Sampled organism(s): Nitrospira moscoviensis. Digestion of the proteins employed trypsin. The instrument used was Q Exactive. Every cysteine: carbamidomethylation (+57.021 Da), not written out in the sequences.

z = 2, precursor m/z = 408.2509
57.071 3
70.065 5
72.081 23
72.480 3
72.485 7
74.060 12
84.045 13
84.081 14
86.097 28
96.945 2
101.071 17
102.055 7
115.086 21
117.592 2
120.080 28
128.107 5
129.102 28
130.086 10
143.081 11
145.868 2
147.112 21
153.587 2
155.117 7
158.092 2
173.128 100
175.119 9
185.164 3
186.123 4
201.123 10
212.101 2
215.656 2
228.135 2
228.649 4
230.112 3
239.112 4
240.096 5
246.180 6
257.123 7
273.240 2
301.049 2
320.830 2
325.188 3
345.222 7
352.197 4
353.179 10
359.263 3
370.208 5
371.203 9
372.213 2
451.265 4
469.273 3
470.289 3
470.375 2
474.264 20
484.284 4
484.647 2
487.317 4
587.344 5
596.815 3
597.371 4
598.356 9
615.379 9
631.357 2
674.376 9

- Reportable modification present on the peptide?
  Negative.

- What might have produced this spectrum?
  TVQQLVK (prob. 0.99)

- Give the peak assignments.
  173.128  a2
129.102  y1-18
86.097  L/I immonium
72.081  V immonium
147.112  y1
101.071  Q immonium
84.081  K-17 immonium
84.045  Q-17 immonium
74.060  a1
201.123  b2
130.086  y1-17
598.356  y5-17
615.379  y5
257.123  int. QQ
246.180  y2
370.208  int. QQL
487.317  y4
470.289  y4-17
359.263  y3
469.273  int. VQQL
228.135  int. VQ

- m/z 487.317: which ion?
  The ion observed at m/z 487.317 is y4. It represents the last 4 residues (QLVK), charge 1+.

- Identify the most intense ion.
  The annotation at m/z 173.128 is a2, which stands for the first 2 residues (TV), charge 1+, minus CO.

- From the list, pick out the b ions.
  b2.